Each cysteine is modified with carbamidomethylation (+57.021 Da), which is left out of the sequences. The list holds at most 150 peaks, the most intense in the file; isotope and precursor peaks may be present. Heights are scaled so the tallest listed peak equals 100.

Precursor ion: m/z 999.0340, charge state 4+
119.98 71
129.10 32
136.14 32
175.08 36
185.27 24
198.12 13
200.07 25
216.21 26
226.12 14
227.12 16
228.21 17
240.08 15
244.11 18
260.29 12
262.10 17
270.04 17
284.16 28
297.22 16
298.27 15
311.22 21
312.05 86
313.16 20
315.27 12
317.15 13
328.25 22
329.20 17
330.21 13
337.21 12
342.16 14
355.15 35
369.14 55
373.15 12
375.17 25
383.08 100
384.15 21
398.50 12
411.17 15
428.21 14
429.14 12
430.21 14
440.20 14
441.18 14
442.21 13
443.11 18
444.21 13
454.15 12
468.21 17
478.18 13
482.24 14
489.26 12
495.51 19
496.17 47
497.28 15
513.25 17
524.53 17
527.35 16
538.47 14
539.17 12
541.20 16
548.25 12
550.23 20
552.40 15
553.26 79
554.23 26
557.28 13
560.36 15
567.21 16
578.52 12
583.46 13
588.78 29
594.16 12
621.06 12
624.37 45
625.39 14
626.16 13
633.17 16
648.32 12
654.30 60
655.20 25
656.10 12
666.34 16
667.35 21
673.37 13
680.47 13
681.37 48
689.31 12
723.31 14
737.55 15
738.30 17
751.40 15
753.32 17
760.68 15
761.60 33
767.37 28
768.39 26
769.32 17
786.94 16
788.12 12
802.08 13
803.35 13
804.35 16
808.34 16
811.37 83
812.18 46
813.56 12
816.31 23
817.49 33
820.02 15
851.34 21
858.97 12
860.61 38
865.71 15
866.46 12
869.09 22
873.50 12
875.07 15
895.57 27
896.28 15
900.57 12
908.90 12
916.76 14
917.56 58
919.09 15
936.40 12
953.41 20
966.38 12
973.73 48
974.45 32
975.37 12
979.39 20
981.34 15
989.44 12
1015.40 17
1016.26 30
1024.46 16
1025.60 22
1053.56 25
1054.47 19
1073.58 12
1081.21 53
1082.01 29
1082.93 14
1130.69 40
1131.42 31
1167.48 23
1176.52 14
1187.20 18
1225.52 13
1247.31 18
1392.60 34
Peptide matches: no peptide assigned

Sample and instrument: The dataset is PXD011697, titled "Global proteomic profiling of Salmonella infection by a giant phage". Origin (species): Salmonella phage SPN3US. The sample: material: cells; medium: M9CA medium with glucose. Protease for the digest: trypsin. Acquisition instrument: Orbitrap Fusion Lumos. Fragment m/z values are accurate only to about 0.5.